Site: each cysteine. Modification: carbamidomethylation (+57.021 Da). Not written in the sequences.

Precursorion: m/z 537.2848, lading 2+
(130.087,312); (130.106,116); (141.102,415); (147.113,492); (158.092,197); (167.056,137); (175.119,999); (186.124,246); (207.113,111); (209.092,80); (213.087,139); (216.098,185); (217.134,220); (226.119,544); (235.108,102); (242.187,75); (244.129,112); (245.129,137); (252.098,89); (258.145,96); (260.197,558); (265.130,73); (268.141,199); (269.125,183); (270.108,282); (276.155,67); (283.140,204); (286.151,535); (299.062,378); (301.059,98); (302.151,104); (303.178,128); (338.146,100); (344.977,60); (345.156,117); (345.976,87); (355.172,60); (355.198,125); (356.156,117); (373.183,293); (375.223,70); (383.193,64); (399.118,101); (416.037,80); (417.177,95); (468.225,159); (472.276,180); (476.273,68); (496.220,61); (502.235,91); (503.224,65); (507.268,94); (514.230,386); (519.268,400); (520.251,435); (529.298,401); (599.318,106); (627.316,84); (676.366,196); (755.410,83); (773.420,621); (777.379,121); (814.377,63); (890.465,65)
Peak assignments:
- y(7)+, 773.420
- y(2)+, 260.197
- y(1)+, 147.113
- y(5)+, 529.298
- int(PFGPD), 514.230
- y(1)-NH3+, 130.087
- int(GPD), 270.108
- b(3)-H2O+, 283.140
- y(6)+, 676.366
- y(4)+, 472.276
- int(PFG), 302.151
- int(FGPD), 417.177
- int(PFGPDL), 627.316
- y(7)-H2O+, 755.410
- y(2)-H2O+, 242.187
- y(3)+, 375.223
- int(GPDL), 383.193
- b(8)+, 814.377
ID: GDKPFGPDLK (high)
Theoretical neutral mass: 1072.5553 Da
Share of listed intensity explained: 34%
Bond coverage: 7 of 9
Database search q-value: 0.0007
Protein: Serpin family F member 2 (SERPINF2, A0A9L0TER8)
Location: 530-539
Organism: Equus caballus
Neutral mass: 1072.555 Da
Order not fixed by the main ion series: G1-K3

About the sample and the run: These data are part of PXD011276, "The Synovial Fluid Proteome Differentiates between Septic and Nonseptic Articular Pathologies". The sample derives from Equus caballus. Recorded for this sample: material: synovial fluid; health: healthy; collection: post mortem, abattoir; extract: ProteoMiner low-abundance protein enrichment, on-bead tryptic digest. The digest was prepared with trypsin. Instrument: Q Exactive.